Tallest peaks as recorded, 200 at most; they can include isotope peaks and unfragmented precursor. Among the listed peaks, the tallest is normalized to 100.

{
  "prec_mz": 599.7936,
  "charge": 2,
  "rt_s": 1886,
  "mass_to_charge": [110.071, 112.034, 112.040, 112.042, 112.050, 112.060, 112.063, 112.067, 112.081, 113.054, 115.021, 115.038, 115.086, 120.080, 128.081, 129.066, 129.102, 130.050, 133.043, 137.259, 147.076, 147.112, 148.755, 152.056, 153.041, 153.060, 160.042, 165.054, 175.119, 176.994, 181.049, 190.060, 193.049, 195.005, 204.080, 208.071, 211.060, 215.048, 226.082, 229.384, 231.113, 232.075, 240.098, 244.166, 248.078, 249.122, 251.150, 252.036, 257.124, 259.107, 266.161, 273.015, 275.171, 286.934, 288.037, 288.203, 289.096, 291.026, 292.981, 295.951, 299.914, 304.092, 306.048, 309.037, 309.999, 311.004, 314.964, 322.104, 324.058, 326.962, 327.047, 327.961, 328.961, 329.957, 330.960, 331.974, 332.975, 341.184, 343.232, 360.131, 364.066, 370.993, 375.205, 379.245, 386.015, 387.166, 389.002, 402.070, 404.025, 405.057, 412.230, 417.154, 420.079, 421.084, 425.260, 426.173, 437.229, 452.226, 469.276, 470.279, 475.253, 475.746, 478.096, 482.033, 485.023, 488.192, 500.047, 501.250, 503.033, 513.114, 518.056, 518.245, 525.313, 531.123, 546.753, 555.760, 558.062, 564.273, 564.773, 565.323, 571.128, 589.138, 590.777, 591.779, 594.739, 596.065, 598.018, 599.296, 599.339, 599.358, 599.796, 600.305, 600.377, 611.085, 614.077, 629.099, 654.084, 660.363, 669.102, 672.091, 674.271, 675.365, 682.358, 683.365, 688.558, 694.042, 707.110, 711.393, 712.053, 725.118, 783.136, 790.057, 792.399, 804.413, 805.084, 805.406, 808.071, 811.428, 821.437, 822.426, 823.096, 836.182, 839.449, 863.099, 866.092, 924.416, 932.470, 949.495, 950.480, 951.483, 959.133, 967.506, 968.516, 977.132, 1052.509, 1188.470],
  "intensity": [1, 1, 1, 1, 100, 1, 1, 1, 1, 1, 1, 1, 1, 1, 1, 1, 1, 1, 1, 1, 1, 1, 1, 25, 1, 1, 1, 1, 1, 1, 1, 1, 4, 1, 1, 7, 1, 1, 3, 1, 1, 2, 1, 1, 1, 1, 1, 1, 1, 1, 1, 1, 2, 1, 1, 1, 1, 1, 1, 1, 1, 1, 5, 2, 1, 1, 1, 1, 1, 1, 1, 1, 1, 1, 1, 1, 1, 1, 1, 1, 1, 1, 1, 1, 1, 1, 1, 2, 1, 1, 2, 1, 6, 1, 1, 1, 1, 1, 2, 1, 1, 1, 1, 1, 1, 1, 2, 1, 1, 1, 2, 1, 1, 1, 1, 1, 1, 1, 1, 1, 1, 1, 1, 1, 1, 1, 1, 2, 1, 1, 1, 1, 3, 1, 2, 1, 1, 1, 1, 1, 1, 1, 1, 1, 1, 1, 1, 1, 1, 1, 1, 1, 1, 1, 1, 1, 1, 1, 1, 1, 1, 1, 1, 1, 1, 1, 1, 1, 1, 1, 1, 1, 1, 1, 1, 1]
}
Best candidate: AC(cam)QQWLHKQ
Conf.: uncertain, 50%
Precursor neutral mass: 1197.573 Da
Fragment annotation: immonium H at 110.071, y1-18 at 129.066, y1-17 at 130.050, immonium C(cam) at 133.043, y1 at 147.076, a2 at 204.080, b2 at 232.075, y2 at 275.171, b3 at 360.131, y3 at 412.230, y7-17^2 at 475.746, b4 at 488.192, b8-17^2 at 518.245, y4 at 525.313, y8-17^2 at 555.760, y8^2 at 564.273, y8^2 13C at 564.773, precursor-18^2 at 590.777, precursor^2 at 599.796, b5 at 674.271, y5 at 711.393, y6-17 at 822.426, y6 at 839.449, b7 at 924.416, y7-17 at 950.480, y7-17 13C at 951.483, y7 at 967.506, y7 13C at 968.516, b8 at 1052.509

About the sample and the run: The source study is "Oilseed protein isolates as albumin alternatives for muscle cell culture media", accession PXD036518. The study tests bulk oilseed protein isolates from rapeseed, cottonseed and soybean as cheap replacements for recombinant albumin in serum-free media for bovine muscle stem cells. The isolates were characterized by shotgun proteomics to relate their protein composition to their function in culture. Experimental condition: organism: Brassica napus; material: rapeseed protein isolate; extract: alkaline extraction, acid precipitation, soluble at pH 7.2, ultrafiltration 3 kDa. The digesting enzyme was trypsin. The peptide ions were fragmented by HCD; the mass spectrometer was Orbitrap Exploris 480.